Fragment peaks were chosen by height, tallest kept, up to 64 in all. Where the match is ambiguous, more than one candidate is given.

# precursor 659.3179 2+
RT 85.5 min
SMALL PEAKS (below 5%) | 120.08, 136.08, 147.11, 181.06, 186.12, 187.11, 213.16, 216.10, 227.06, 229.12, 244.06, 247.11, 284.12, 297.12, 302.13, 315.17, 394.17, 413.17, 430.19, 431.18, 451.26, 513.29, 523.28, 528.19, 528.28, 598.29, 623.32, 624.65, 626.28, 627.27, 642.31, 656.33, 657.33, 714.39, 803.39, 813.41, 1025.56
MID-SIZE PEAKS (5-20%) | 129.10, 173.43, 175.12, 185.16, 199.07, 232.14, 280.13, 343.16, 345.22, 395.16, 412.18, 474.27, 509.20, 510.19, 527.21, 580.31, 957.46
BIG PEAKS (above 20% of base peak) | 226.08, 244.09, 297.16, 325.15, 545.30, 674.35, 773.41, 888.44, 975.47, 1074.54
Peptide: ENVSDVEAELGR
Match confidence: secure
PTMs: none | Chemical formula: C53H88N16O23 | Calculated monoisotopic mass: 1316.6208 Da | Bonds covered: 10 of 11 | From protein: Phosphoenolpyruvate-protein phosphotransferase (ptsI, C0D234) | Residues: 29-40 | Organism: [Clostridium] asparagiforme | Order not fixed by the main ion series: E1-N2
Fragment ions:
y_9	975.47
y_6	674.35
b_2	244.09
y_8	888.44
y_7	773.41
y_5	545.30
b_2-18	226.08
b_3-18	325.15
y_10	1074.54
y_3	345.22
y_2	232.14
y_4	474.27
b_3	343.16
b_4-18	412.18
y_1	175.12
b_5-18	527.21
y_9-18	957.46
a_2	216.10
b_6-18	626.28
y_6-18	656.33
b_4-17	413.17
internal VS	187.11
internal VSD	302.13
a_3	315.17
b_2-17	227.06
internal VE	229.12
b_4	430.19
y_5-17	528.28
internal VSD-18	284.12
internal SDVE	431.18
b_5-17	528.19

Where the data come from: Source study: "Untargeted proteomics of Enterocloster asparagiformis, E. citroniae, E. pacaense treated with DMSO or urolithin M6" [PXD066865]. Sample details: material: cell lysate; treatment: vehicle (DMSO); time: 4 h. Digested with trypsin. Which instrument? Orbitrap Fusion.